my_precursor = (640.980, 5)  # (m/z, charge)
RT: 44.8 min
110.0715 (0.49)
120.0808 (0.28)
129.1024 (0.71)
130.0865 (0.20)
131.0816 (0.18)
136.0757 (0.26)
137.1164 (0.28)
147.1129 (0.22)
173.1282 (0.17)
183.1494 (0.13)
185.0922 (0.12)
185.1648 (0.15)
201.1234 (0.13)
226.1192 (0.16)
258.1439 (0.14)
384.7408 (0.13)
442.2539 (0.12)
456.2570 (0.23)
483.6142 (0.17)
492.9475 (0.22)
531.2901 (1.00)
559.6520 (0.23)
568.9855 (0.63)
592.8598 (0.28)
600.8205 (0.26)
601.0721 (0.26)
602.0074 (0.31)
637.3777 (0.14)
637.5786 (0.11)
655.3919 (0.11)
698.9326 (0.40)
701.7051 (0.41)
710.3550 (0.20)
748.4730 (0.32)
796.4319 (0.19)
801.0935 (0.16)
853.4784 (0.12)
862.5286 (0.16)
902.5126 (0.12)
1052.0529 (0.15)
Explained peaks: y1 +K 147.1129, y11(2+) 592.8598, y13(2+) +LV 698.9326, y14(2+) +V 748.4730, y16(2+) +DI 862.5286, b4 456.2570, b6 +AK 655.3919, b7(2+) +L 384.7408, b8(2+) +D 442.2539, b13(3+) 492.9475, b14(2+) +D 796.4319, b14(3+) 531.2901, b15(3+) +I 568.9855, b16(2+) +V 902.5126, b16(3+) 602.0074, y1-H2O 129.1024, y1-NH3 130.0865, y2-NH3 258.1439, p-NH3(5+) 637.3777, immonium H 110.0715, p-NH3(5+) iso1 637.5786
Proposed peptides:
* ALRDAKLDKSQIHDIVLVGGSTRIPKIQK picked at isotope +1 (90%)
Modifications: none | Molecular formula: C141H247N43O41 | Monoisotopic mass: 3198.8565 Da | Intensity explained: 62% | Neutral mass: 3199.864 Da (M+1 peak) | Order not shown by the fragments: A1-D4, A5-K6, K9-H13, L17-V18, G19-Q28

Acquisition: The sample comes from Homo sapiens. Conditions of this sample: strain: MCF-7; material: cell lysate; method: SILAC, Q Exactive; silac pair: MCF-7 vs MCF-7 control. The digestion used trypsin. Fragmentation type: HCD.